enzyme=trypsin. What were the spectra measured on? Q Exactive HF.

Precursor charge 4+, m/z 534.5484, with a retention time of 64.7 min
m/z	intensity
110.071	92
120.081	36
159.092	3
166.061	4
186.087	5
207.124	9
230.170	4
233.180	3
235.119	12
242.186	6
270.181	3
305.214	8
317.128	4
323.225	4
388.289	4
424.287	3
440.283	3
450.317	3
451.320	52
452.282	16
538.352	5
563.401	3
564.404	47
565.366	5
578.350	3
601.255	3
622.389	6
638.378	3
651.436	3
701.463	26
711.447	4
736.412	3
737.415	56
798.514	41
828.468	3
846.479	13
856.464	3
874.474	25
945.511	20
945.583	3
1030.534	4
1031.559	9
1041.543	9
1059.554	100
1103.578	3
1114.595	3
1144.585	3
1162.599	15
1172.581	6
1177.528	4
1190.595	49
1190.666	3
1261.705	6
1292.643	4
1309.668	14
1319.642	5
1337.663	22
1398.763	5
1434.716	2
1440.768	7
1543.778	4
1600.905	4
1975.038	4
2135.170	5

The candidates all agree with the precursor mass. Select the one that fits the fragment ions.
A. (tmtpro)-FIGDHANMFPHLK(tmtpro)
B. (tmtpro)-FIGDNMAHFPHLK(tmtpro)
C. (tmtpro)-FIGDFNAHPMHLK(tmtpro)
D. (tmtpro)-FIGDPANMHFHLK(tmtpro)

Chosen: A ((tmtpro)-FIGDHANMFPHLK(tmtpro)). b and y ions that find a matching peak: 18 for A, 13 for B, 9 for C and 9 for D.

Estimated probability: 0.99
Assignments: 110.071 (imm(H)), 120.081 (imm(F)), 186.087 (AN internal), 207.124 (PH-CO internal), 235.119 (PH internal), 305.214 (tag ion), 317.128 (ANM internal), 424.287 (a1), 451.320 (y1), 452.282 (b1), 564.404 (y2), 565.366 (b2), 622.389 (b3), 701.463 (y3), 737.415 (b4), 798.514 (y4), 846.479 (a5), 856.464 (b5-H2O), 874.474 (b5), 945.511 (b6), 945.583 (y5), 1031.559 (a7), 1041.543 (b7-H2O), 1059.554 (b7), 1162.599 (a8), 1172.581 (b8-H2O), 1190.595 (b8), 1190.666 (y7), 1261.705 (y8), 1309.668 (a9), 1319.642 (b9-H2O), 1337.663 (b9), 1398.763 (y9), 1434.716 (b10), 2135.170 (precursor)